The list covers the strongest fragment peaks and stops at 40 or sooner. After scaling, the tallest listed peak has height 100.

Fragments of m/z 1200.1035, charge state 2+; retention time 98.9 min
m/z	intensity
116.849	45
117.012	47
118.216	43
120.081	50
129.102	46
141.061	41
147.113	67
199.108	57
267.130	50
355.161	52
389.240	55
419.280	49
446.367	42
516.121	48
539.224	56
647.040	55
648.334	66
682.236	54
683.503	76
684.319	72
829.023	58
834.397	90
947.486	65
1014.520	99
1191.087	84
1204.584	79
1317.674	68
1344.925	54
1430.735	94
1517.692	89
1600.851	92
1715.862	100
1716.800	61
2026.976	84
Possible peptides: {"TPSSPDVDGLLLQEIADQMLEK": 0.99}
Elemental formula: C103H171N25O38S | Mass error: -0.5 ppm | Share of listed intensity explained: 50% | Backbone bonds with an ion: 11 of 21 | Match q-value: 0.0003 | Protein: serine C-palmitoyltransferase (MARPO_0025s0004, A0A2R6XB09) | Measured neutral mass: 2398.192 Da
Assigned peaks:
147.113	y1
389.240	y3
648.334	y5
834.397	y7
947.486	y8
1204.584	y10
1317.674	y11
1430.735	y12
1600.851	y14
1715.862	y15
199.108	b2
684.319	b7
129.102	y1-H2O
355.161	b4-H2O
1191.087	precursor-H2O 2+

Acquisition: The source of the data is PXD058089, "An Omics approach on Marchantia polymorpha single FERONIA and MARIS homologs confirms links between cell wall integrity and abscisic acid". The origin of the sample is Marchantia polymorpha. Sample details: run type: fraction series; material: thallus with rhizoids; pooled conditions: Tak-1, Tak-2, Mpfer-1, Mpmri-1; extract: strong cation exchange fractionation; fraction: SCX fraction 6. Enzymatic digestion was performed using trypsin. Which instrument and fragmentation? Q Exactive Plus and HCD.